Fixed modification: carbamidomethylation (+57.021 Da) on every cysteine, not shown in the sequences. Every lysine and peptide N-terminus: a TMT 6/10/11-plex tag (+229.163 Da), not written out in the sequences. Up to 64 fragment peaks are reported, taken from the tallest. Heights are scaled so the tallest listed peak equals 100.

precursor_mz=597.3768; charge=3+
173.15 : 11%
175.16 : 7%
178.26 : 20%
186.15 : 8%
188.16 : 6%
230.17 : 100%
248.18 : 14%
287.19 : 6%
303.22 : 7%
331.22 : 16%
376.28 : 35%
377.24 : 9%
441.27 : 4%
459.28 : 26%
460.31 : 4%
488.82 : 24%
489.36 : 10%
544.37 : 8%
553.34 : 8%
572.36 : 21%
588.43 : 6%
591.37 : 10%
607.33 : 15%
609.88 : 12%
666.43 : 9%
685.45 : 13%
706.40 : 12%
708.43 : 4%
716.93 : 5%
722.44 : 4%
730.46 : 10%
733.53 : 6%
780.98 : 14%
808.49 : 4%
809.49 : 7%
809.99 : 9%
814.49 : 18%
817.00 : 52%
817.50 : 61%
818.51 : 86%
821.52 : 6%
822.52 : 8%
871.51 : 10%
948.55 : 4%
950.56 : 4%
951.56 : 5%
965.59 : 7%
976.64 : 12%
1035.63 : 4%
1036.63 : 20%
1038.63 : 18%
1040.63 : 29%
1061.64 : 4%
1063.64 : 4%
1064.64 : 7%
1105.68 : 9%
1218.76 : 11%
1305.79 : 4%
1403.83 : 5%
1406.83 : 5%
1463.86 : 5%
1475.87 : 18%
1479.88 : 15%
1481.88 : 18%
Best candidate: TQILEGWKK
P(correct): 0.99
Modifications: only the fixed ones; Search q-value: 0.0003; Species: Cricetulus griseus; Measured neutral mass: 1789.109 Da; Order not shown by the fragments: none
Peak identities: 230.17 cleaved tag, 303.22 a1, 331.22 b1, 376.28 y1, 441.27 b2-H2O, 459.28 b2, 460.31 y3++, 488.82 y4++, 544.37 a3, 553.34 y5++, 572.36 b3, 591.37 parent-H2O+++, 609.88 y6++, 666.43 y7++, 685.45 b4, 730.46 y8++, 733.53 y2, 814.49 b5, 871.51 b6, 976.64 y4, 1105.68 y5, 1218.76 y6

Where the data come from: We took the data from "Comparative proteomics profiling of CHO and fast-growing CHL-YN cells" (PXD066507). Sampled organism(s): Cricetulus griseus. Sample details: tmt channels: CHO-K1-IgG cells, CHL-YN-IgG cells, lung tissue (triplicates); fraction: 23. Proteins were proteolysed with trypsin. Mass spectrometer Orbitrap Fusion Lumos, fragmentation HCD.